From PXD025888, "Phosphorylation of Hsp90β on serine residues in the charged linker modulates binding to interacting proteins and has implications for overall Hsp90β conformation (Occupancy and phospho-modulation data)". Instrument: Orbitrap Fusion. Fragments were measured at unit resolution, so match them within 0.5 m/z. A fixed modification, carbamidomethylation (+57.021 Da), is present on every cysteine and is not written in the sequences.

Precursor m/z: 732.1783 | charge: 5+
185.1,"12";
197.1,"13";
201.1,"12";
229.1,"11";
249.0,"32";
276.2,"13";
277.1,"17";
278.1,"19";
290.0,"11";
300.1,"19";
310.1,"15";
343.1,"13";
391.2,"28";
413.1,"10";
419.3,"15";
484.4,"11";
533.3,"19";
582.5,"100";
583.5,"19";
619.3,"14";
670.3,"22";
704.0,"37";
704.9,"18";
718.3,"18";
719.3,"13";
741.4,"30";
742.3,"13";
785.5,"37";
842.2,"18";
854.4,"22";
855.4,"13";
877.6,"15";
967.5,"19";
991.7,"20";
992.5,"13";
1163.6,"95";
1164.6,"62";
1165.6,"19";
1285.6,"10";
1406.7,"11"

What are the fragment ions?
y1 at 185.1 | a2 at 249.0 | b2 at 277.1 | b5++ at 310.1 | b3 at 391.2 | y3 at 419.3 | y8++ at 484.4 | y4 at 533.3 | y10++ at 582.5 | b5 at 619.3 | y5 at 670.3 | y13++ at 704.0 | b6 at 718.3 | y6 at 741.4 | y6 isotope at 742.3 | y14++ at 785.5 | y15++ at 842.2 | y7 at 854.4 | y7 isotope at 855.4 | y16++ at 877.6 | y8 at 967.5 | y18++ at 991.7 | y10 at 1163.6 | y10 isotope at 1164.6 | b10 at 1285.6 | y13 at 1406.7

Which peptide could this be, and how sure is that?
LYNLDVFQYELYNPMALYGSVPVLLAHNPHR(+10.01) [0.99]

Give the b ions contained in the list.
b2, b3, b5, b6 and b10.

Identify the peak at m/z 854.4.
For m/z 854.4, the assignment is y7: the last 7 residues (LAHNPHR), charge 1+.